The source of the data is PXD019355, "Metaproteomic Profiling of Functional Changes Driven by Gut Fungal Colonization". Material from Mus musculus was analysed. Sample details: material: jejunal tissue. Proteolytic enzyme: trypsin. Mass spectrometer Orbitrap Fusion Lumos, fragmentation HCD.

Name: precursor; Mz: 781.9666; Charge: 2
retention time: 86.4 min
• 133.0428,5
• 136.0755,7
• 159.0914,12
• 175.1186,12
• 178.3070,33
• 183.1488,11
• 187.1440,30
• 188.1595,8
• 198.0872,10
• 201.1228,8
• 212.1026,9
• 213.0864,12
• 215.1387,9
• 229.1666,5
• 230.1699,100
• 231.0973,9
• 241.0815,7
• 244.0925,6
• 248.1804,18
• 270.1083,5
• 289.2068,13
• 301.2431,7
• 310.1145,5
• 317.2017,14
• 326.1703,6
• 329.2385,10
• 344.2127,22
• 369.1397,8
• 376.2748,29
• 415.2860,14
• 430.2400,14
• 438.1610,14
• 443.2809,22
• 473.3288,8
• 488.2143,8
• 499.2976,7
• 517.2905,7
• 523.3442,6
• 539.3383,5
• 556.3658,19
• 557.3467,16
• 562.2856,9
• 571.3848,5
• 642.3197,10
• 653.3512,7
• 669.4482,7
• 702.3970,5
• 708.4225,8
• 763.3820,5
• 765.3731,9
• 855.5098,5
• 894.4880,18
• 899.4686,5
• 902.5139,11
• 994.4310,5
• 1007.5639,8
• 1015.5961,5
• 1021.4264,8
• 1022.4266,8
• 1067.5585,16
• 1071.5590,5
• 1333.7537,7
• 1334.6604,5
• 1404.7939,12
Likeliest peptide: (tmt)-NVLIGEGAGFK(tmt) 0.99
Molecular formula: C66[13C]8H121N15[15N]2O19
Intensity explained: 36%
Bonds covered: 7 of 10
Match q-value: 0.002
Neutral mass: 1561.919 Da
Peptide ends: one end was not made by the enzyme
Order taken from the database: G5-E6, G7-G9
Annotated peaks:
230.1699,intact tag
244.0925,internal GEG
344.2127,b1
376.2748,y1
415.2860,a2
443.2809,b2
523.3442,y2
539.3383,b3-17
556.3658,b3
669.4482,b4
708.4225,y5
855.5098,b6
894.4880,y7
1007.5639,y8